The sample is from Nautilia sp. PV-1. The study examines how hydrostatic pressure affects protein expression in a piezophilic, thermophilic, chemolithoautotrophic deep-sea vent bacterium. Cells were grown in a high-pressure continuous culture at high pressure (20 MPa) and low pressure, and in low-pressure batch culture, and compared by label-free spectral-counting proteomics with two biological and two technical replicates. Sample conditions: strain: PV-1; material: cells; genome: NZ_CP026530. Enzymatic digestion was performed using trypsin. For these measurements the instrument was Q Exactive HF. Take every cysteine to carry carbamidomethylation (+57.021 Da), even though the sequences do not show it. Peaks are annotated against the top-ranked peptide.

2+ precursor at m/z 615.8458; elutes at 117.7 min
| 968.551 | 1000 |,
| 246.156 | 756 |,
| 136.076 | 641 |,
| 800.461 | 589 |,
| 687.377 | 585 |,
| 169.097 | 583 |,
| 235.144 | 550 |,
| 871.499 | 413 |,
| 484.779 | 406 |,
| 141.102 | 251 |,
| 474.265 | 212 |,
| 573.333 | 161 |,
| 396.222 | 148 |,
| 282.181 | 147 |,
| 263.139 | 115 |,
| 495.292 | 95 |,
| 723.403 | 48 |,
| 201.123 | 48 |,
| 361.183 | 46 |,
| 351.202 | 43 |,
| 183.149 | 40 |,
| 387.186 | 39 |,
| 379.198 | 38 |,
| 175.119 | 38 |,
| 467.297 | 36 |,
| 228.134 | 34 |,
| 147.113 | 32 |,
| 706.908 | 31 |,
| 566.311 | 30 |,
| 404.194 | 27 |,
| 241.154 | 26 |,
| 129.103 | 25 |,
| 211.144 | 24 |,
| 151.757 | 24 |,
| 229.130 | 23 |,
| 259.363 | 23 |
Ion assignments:
y1 +R 175.119
y2 +A 246.156
y3 +D 361.183
y4 +L 474.265
y5 +V 573.333
y6 +N 687.377
y7 +I 800.461
y8 +A 871.499
y9 +P 968.551
y9^2 484.779
y10^2 +Y 566.311
b2 +VY 263.139
y2-NH3 229.130
a2 235.144
internal PA-CO 141.102
internal PA 169.097
internal IN 228.134
internal PAI 282.181
internal PAIN 396.222
internal PAINV 495.292
immonium Y 136.076
Peptide call: VYPAINVLDAR
How sure: 99%
Next best: none
Theoretical neutral mass: 1229.6768 Da
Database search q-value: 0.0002
Order not fixed by the main ion series: none